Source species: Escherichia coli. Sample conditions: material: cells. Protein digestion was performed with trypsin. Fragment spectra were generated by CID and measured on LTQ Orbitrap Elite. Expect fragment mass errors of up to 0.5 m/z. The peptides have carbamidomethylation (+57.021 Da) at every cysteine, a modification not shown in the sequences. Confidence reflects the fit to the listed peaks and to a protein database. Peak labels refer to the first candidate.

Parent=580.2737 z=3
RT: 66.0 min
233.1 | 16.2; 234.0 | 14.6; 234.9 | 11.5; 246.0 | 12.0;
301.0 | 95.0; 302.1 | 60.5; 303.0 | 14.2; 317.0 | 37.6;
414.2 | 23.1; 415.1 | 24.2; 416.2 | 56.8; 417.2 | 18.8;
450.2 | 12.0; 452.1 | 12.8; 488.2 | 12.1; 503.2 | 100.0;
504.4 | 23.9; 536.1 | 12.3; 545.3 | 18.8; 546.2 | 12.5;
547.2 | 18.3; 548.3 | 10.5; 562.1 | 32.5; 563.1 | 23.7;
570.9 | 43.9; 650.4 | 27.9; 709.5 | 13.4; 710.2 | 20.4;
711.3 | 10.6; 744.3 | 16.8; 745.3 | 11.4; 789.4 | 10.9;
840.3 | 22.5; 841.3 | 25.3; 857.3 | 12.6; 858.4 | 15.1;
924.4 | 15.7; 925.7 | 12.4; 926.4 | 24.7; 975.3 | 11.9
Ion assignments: {"246.0": "y2 +AR", "317.0": "y3 +A", "416.2": "y4 +V", "503.2": "y5 +S", "233.1": "b2 +MT", "975.3": "b8", "488.2": "b8^2", "545.3": "b9^2 +N", "536.1": "b9-H2O^2", "417.2": "y4 isotope"}
Putative peptide: MTHFSQQDNFSVAAR
Conf.: 0.99
Modified residues: none; Monoisotopic mass: 1737.7893 Da; Precursor mass error: +5.7 ppm; Bond coverage: 7 of 14; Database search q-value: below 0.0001; From protein: Tat proofreading chaperone DmsD (dmsD, P69854); Order taken from the database: M1-T2, H3-D8, A14-R15